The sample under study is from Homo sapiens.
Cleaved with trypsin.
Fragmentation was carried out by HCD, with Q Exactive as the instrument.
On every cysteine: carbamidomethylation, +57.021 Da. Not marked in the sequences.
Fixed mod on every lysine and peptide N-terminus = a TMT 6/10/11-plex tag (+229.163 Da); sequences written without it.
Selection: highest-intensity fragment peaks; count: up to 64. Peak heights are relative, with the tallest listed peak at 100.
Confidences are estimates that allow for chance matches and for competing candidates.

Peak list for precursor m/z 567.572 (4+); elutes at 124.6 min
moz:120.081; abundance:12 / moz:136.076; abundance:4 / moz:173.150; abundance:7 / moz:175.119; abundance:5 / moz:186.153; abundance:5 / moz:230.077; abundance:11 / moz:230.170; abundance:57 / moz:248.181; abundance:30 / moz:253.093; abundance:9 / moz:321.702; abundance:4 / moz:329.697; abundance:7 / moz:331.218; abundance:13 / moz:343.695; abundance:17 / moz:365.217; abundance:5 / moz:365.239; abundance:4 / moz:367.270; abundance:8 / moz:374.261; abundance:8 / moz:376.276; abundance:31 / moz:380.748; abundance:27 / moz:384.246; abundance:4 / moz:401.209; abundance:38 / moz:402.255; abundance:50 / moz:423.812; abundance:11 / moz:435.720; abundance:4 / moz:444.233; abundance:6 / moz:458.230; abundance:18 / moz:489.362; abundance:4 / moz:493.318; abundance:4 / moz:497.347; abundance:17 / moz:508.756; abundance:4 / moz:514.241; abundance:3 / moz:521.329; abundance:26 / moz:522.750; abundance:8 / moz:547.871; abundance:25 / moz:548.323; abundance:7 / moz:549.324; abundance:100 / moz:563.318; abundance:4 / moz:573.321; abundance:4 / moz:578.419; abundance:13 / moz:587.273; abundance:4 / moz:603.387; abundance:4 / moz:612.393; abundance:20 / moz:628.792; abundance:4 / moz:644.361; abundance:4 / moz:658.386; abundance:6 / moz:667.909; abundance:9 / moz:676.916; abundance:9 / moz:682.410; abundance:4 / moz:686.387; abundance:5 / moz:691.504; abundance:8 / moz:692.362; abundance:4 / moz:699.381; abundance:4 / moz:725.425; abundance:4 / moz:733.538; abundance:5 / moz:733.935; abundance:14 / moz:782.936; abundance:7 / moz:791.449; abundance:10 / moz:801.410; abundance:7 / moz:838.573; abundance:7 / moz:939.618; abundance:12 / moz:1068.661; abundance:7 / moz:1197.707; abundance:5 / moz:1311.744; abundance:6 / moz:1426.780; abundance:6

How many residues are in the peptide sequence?
Number of residues: 13.

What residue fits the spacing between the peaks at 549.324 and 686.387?
Gap 137.063: histidine (H), residue mass 137.059.

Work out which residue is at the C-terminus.
K = lysine.

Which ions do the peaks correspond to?
m/z 120.08: immonium F
m/z 230.08: internal-DN
m/z 230.17: intact tag
m/z 253.09: internal-HD
m/z 331.22: b1+
m/z 343.70: b4++
m/z 367.27: y2++
m/z 374.26: a2+
m/z 376.28: y1+
m/z 384.25: b2-H2O+
m/z 401.21: b5++
m/z 402.26: b2+
m/z 423.81: y3++
m/z 458.23: b6++
m/z 497.35: y4++
m/z 514.24: b7-NH3++
m/z 521.33: a3+
m/z 522.75: b7++
m/z 547.87: y5++
m/z 549.32: b3+
m/z 563.32: precursor-NH3++++
m/z 587.27: b8++
m/z 603.39: y6-H2O++
m/z 612.39: y6++
m/z 628.79: b9-H2O++
m/z 658.39: a4+
m/z 667.91: y7-H2O++
m/z 676.92: y7++
m/z 686.39: b4+
m/z 725.43: y8-NH3++
m/z 733.54: y2+
m/z 733.94: y8++
m/z 782.94: y9-NH3++
m/z 791.45: y9++
m/z 801.41: b5+

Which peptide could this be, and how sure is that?
TAFHDNEETFLKK
P(correct): 99%

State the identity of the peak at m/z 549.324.
The signal at m/z 549.324 is annotated b3+: the first 3 residues (TAF), charge 1+.

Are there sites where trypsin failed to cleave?
It contains 1, located after K12.